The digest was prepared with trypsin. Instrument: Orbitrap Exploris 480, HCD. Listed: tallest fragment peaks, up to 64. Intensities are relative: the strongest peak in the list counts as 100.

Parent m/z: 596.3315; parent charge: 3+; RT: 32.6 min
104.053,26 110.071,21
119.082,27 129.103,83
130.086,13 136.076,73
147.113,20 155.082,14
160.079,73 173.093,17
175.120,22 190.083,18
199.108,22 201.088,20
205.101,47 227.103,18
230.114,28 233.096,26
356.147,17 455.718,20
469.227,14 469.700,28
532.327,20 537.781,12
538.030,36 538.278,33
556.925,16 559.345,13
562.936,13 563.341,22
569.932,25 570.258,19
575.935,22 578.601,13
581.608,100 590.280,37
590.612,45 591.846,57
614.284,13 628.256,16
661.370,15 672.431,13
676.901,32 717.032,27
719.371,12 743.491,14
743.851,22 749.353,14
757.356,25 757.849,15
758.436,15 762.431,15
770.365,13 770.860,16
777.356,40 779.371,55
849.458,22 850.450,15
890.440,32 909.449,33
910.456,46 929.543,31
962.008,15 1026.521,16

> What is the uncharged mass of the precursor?
Using (m/z − 1.00728) × 3, the mass is 1785.973 Da.

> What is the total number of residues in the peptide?
Its length is 18 residues.

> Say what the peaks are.
- 147.11: y1 +K
- 672.43: y6
- 743.49: y7 +A
- 929.54: y9 +DA
- 563.34: y11^2 +PV
- 591.85: y12^2 +G
- 676.90: y14^2 +GL
- 758.44: y15^2 +Y
- 201.09: b2 +EA
- 129.10: y1-18
- 130.09: y1-17
- 173.09: a2
- 136.08: imm Y

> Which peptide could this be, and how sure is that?
EAAYGLGPVDAAINAVKK, 99%